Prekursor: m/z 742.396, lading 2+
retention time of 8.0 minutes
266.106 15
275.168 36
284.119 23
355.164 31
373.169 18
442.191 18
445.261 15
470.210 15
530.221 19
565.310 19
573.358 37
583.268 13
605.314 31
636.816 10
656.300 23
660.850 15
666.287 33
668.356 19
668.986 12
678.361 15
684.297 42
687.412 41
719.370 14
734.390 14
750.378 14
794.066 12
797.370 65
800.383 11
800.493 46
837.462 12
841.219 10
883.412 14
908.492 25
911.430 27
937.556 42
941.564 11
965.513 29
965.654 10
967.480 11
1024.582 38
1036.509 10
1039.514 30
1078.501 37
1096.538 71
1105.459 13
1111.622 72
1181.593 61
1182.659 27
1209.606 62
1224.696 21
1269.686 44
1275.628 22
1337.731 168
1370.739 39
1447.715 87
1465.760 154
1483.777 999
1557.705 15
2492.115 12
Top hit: [+42.0106]-ATSASSHLNKGIKQ (confidence 99%)
Mods: acetylation on the N-terminus | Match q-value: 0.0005 | Taxon: Mus musculus
Fragment annotation: 275.168 -> y2, 284.119 -> b3-H2O, 355.164 -> b4-H2O, 373.169 -> b4, 442.191 -> b5-H2O, 605.314 -> b12^2, 656.300 -> a7, 660.850 -> b13-NH3^2, 666.287 -> b7-H2O, 684.297 -> b7, 687.412 -> y6, 797.370 -> b8, 800.493 -> y7, 911.430 -> b9, 937.556 -> y8, 1024.582 -> y9, 1039.514 -> b10, 1096.538 -> b11, 1111.622 -> y10, 1182.659 -> y11, 1209.606 -> b12, 1269.686 -> y12, 1337.731 -> b13, 1370.739 -> y13, 1483.777 -> precursor

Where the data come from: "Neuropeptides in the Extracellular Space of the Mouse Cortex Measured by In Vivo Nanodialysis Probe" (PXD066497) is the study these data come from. This one is from Mus musculus. Digestion enzyme: none used. Tandem mass spectra were obtained on timsTOF Pro.